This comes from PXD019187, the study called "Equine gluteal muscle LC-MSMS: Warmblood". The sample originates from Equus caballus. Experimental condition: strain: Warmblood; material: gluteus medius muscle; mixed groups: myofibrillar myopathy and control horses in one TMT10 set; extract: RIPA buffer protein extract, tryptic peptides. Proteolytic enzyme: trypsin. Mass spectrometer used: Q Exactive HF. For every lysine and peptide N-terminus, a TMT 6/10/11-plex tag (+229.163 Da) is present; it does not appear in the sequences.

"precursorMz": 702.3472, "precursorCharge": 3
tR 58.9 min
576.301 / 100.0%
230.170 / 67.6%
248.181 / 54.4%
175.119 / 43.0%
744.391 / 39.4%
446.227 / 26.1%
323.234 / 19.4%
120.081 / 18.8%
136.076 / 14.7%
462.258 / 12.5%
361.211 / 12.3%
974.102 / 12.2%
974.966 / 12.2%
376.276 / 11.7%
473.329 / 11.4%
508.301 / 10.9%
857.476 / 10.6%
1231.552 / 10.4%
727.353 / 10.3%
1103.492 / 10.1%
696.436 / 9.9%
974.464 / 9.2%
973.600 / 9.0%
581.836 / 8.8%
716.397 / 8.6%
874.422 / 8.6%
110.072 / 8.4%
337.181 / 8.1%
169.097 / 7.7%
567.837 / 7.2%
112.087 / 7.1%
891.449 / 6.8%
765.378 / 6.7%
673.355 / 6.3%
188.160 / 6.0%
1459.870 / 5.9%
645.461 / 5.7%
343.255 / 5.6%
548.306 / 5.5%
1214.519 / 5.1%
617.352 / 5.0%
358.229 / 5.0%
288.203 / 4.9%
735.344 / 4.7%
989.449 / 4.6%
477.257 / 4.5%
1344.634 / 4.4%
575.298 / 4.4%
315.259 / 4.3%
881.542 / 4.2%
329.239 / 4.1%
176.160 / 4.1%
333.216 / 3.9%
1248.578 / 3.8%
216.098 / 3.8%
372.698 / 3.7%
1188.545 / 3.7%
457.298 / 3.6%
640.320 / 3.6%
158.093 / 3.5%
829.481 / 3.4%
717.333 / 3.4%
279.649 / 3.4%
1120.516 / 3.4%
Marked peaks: 175.119 -> y1, 891.449 -> y6, 446.227 -> y6++, 1120.516 -> y8, 1248.578 -> y9, 765.378 -> y12++, 361.211 -> b1, 462.258 -> b2, 576.301 -> b3, 673.355 -> b4, 744.391 -> b5, 857.476 -> b6, 158.093 -> y1-NH3, 477.257 -> y3-NH3, 640.320 -> y4-NH3, 874.422 -> y6-NH3, 989.449 -> y7-NH3, 1103.492 -> y8-NH3, 1231.552 -> y9-NH3, 1344.634 -> b10-NH3, 333.216 -> a1, 548.306 -> a3, 716.397 -> a5, 829.481 -> a6, 169.097 -> int. PA, 216.098 -> int. TN, 112.087 -> R-NH3 immonium, 120.081 -> F immonium, 136.076 -> Y immonium, 230.170 -> cleaved tag
Likeliest peptide: MTNPAIQNDFSYYRR
Confidence: firm, 99%
Mods: only the fixed ones; Calculated monoisotopic mass: 2104.0363 Da; Error: -7.8 ppm; Explained intensity: 61%; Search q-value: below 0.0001; Neutral mass: 2104.020 Da; Order not fixed by the main ion series: N8-D9, F10-R14